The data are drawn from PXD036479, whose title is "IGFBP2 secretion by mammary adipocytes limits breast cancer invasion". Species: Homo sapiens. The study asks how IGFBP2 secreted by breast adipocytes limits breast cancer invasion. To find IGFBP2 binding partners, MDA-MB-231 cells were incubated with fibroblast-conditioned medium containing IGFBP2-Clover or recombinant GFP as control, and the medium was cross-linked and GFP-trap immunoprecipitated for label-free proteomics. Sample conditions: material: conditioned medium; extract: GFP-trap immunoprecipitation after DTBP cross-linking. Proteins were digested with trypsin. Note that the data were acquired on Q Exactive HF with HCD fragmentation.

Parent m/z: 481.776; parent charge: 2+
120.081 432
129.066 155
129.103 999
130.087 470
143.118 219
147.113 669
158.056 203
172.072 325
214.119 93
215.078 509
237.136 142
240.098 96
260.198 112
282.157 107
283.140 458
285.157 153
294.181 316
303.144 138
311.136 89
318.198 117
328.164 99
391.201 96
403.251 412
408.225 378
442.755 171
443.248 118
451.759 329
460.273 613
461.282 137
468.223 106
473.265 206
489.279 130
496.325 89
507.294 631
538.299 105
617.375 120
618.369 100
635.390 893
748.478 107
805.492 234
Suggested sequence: (carb)-NGIKVNFK [90%]
Modified residues: carbamylation on the N-terminus
Elemental formula: C43H71N13O12
Calculated mass: 961.5345 Da
Matched intensity: 65%
Backbone bonds with an ion: 7 of 7
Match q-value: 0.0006
Protein's organism: Aequorea victoria
Annotated peaks: Imm-F 120.081; y(1)-H2O 129.103; y(1)-NH3 130.087; y(1) 147.113; b(1) 158.056; internal VN 214.119; b(2) 215.078; y(2) 294.181; b(3)-NH3 311.136; y(5)^2 318.198; b(3) 328.164; y(3)-NH3 391.201; y(7)^2 403.251; y(3) 408.225; precursor-NH3^2 473.265; y(4) 507.294; b(5)-NH3 538.299; y(5) 635.390; y(6) 748.478; y(7) 805.492